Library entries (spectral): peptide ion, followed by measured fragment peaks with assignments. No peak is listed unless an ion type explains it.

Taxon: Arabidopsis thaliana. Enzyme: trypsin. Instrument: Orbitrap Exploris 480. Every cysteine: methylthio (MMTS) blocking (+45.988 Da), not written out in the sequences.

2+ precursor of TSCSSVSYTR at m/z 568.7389
112.088: 6 = Imm-R-NH3
136.076: 35 = Imm-Y
158.093: 6 = y1-NH3
161.092: 53 = a2
171.077: 15 = b2-H2O
175.120: 24 = y1
189.087: 31 = b2
223.108: 39 = SY-CO internal
251.103: 11 = SY internal
259.140: 6 = y2-NH3
320.074: 9 = b3-H2O
422.209: 7 = y3-NH3
439.233: 8 = y3
526.261: 40 = y4
625.332: 23 = y5
712.361: 49 = y6
799.395: 69 = y7
948.392: 100 = y8
Certainty: confident